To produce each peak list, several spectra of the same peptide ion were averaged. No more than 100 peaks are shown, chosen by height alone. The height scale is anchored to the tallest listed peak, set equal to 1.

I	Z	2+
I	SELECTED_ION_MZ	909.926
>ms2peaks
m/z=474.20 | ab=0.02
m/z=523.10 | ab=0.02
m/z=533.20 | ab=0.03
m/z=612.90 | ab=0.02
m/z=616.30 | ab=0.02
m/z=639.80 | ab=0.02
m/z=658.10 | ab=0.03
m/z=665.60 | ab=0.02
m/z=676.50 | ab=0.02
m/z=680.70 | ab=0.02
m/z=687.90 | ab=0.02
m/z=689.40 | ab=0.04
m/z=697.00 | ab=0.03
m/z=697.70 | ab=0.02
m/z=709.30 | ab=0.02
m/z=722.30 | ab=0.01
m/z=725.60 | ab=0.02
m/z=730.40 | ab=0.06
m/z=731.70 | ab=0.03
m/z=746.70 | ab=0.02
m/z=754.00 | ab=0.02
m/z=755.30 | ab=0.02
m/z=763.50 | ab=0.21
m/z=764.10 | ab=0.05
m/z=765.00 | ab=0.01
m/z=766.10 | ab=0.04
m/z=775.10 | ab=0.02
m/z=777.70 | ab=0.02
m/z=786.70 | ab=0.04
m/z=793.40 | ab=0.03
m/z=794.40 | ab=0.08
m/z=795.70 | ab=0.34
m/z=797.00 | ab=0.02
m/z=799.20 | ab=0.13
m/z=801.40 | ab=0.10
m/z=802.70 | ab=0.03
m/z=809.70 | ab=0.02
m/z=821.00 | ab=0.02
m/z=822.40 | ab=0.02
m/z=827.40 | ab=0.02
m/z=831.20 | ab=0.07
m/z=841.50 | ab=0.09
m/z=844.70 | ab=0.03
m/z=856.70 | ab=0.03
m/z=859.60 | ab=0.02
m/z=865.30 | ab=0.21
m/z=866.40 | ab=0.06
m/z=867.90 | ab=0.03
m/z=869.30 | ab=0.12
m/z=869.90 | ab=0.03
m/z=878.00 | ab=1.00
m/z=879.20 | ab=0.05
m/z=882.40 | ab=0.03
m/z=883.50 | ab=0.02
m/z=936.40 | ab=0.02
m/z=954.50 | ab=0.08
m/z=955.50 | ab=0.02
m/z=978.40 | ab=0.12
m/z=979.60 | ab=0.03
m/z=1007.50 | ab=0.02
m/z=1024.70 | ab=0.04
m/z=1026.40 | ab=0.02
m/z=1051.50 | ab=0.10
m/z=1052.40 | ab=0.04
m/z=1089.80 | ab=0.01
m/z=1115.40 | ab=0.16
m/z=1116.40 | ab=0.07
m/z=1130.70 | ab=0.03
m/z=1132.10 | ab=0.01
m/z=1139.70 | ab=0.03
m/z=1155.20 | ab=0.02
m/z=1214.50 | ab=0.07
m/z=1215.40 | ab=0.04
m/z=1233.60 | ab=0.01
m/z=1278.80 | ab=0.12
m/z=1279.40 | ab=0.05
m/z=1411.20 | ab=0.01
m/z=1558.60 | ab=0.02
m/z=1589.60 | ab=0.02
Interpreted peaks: 533.20: y5; 794.40: y7; 865.30: y8; 978.40: y9; 1115.40: y10; 1278.80: y11; 639.80: y11++; 689.40: y12++; 795.70: y14++; 841.50: b8; 954.50: b9; 1139.70: b11; 936.40: b9-H2O; 955.50: b9 M+1; 979.60: y9 M+1; 1116.40: y10 M+1
Best hit: SAAPDVYHLANM(+15.99)AAESR, very high
Calculated mass: 1817.8366 Da; Protein: Isoaspartyl dipeptidase (iadA, P39377); Position in protein: 170-186

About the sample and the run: Derived from Escherichia coli. The technique used to fragment the peptides was CID. MS2 resolution: low (0.5 m/z tolerance).